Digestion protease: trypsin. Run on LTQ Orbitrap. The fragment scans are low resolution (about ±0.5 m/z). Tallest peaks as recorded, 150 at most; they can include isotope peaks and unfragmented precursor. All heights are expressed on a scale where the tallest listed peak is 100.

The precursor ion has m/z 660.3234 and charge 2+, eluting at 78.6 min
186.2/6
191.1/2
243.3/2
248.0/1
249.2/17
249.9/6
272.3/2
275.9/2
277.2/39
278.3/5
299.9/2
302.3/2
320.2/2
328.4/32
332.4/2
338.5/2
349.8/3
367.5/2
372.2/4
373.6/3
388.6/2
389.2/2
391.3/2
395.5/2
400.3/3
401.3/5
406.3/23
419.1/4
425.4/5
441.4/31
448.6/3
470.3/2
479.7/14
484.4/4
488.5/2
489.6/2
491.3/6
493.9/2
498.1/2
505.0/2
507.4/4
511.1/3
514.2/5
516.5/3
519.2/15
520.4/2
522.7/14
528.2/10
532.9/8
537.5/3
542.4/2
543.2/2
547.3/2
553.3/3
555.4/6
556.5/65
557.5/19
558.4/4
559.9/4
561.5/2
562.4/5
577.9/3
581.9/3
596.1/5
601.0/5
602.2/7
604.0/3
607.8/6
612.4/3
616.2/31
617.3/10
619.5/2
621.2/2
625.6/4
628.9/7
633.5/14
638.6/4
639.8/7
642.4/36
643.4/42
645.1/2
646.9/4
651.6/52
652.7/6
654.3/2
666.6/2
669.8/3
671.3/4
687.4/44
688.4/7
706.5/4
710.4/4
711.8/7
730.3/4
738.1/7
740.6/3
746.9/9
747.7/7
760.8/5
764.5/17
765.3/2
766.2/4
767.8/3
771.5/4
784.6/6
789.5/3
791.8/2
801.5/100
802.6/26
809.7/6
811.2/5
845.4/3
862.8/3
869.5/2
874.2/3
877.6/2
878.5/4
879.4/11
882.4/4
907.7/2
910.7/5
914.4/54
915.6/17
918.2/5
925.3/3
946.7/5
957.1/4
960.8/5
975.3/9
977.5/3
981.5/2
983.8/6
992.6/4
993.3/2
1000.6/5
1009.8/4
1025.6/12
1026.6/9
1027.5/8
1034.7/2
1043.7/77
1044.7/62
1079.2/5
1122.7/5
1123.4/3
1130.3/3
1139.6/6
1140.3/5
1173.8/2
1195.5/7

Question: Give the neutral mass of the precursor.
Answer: With 1.00728 as the proton mass, (m/z − 1.00728) × 2 = 1318.632 Da.

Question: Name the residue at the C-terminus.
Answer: Arginine, written R.

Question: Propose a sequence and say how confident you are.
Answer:
1. FEELNMDLFR[Label:13C(6)]: 99%

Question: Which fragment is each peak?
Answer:
y6 801.5
y8 1043.7
y4 556.5
y8 isotope 1044.7
y7 914.4
parent-H2O^2 651.6
y5 687.4
b2 277.2
y2 328.4
y3 441.4
y6 isotope 802.6
b3 406.3
y4 isotope 557.5
b6 764.5
a2 249.2
y7 isotope 915.6
b4 519.2
y8^2 522.7
b5 633.5
y8-H2O 1025.6
b7 879.4
y8-H2O isotope 1026.6
y5 isotope 688.4
b9 1139.6
b9-NH3 1122.7
b8 992.6
b4 isotope 520.4
b6 isotope 765.3

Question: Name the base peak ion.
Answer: The identity of the m/z 801.5 peak is y6: the last 6 residues (NMDLFR), charge 1+.

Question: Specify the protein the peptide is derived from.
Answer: Endoplasmic reticulum chaperone BiP (Hspa5, P20029), residues 328 to 337.